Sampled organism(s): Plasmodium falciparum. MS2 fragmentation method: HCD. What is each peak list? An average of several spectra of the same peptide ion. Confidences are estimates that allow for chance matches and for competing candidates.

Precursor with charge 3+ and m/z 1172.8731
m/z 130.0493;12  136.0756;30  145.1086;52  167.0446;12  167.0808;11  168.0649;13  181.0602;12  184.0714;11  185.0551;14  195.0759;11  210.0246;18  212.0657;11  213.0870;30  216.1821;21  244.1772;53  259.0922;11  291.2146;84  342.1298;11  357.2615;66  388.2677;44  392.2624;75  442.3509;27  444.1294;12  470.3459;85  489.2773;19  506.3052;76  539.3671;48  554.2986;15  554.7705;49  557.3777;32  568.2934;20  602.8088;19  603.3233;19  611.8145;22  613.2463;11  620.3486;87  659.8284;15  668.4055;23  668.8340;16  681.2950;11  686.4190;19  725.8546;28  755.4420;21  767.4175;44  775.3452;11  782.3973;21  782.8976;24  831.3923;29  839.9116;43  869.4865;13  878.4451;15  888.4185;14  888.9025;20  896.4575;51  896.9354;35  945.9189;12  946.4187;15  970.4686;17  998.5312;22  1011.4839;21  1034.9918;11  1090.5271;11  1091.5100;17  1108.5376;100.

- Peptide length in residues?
  27 residues.

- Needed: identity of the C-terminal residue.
  Lysine (K)

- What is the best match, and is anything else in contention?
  {"(itraq4)-VILSES(ph)NEHSNNLDNFEEIPDEFNNTK(itraq4)": "confident"}

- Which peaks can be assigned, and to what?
  291.21 y1+; 392.26 y2+; 506.31 y3+; 620.35 y4+; 767.42 y5+; 896.46 y6+; 1011.48 y7+; 1108.54 y8+; 554.77 y8++; 244.18 b1+; 357.26 b2+; 470.35 b3+; 557.38 b4+; 686.42 b5+; 831.39 b13++; 888.90 b14++; 945.92 b15++; 489.28 y3-NH3+; 603.32 y4-NH3+; 878.45 y6-H2O+; 1090.53 y8-H2O+; 1091.51 y8-NH3+; 539.37 b4-H2O+; 668.41 b5-H2O+; 755.44 b6-H3PO4+; 869.49 b7-H3PO4+; 998.53 b8-H3PO4+; 568.29 b9-H3PO4++; 611.81 b10-H3PO4++; 668.83 b11-H3PO4++; 725.85 b12-H3PO4++; 782.40 b13-H3PO4++; 839.91 b14-H3PO4++; 896.94 b15-H3PO4++; 970.47 b16-H3PO4++; 1034.99 b17-H3PO4++; 216.18 a1+; 442.35 a3+; 213.09 internal PD; 259.09 internal EE; 342.13 internal PDE; 145.11 whole tag; 782.90 b13-H3PO4++ iso1; 946.42 b15++ iso1

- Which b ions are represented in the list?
  b1, b2, b3, b4, b5, b13, b14 and b15.

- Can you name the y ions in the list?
  y1, y2, y3, y4, y5, y6, y7 and y8.

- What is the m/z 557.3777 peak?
  That peak, m/z 557.3777, is b4+: the first 4 residues (VILS), charge 1+.